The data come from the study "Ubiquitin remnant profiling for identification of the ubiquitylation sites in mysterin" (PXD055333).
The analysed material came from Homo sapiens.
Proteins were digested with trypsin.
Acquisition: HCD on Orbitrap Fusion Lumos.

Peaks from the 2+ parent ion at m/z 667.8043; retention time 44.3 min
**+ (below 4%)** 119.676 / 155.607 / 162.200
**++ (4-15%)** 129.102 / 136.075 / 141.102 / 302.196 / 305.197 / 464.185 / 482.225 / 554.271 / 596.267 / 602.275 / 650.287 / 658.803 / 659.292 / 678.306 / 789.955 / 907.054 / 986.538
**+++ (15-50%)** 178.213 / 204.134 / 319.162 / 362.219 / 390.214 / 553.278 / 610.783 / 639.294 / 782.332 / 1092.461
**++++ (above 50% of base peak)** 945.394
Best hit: K[GG]FYDANYDGK [firm, 99%]
Mods: a diglycine remnant of ubiquitin on K1 | Monoisotopic mass: 1333.5939 Da | Error: +0.1 ppm | Matched intensity: 69% | Backbone bonds with an ion: 7 of 9 | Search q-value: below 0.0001 | Precursor neutral mass: 1333.594 Da | Residues the ladder does not order: D4-A5, G9-K10
Identified fragments:
  945.394 y8
  1092.461 y9
  204.134 y2
  782.332 y7
  553.278 b3
  362.219 a2
  390.214 b2
  319.162 y3
  129.102 y1-H2O
  596.267 y5
  482.225 y4
  658.803 parent-H2O(2+)
  136.075 imm. Y
  650.287 b4-H2O
  659.292 parent-NH3(2+)